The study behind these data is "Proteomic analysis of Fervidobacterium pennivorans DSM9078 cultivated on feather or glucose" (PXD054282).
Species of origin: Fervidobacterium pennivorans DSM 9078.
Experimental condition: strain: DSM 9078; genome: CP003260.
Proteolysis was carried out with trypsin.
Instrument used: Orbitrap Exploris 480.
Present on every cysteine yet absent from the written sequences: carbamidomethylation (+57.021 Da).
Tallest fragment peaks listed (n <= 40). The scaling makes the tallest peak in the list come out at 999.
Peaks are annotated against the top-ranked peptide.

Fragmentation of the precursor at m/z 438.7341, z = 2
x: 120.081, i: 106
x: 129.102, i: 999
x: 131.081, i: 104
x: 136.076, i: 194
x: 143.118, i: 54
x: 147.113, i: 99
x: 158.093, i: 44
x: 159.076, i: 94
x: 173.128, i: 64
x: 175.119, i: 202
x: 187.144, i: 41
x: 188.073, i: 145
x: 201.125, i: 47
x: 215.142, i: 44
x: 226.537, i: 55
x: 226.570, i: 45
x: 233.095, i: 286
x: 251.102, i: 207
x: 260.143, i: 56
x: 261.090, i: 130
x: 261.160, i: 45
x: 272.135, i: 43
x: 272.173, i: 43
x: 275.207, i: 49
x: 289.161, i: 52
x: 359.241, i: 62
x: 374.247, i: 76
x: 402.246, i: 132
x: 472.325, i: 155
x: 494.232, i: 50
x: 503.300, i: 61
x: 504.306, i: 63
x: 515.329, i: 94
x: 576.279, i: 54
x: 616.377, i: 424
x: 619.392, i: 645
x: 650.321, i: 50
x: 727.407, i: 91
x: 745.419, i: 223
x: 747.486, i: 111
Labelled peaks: 158.093 [y1-NH3]; 175.119 [y1]; 233.095 [a2]; 261.090 [b2]; 272.135 [y2-NH3]; 289.161 [y2]; 402.246 [y3]; 515.329 [y4]; 616.377 [y5]; 727.407 [y6-H2O]; 745.419 [y6]
First choice: METLLNR (firm, 99%)
Mods: none
Chemical formula: C36H65N11O12S
Calculated mass: 875.4535 Da
Precursor error: +0.2 ppm
Share of listed intensity explained: 31%
Backbone bonds with an ion: 6 of 6
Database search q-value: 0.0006
Source protein: Uncharacterized protein (Ferpe_1916, H9UEM2)
Residues the ladder does not order: none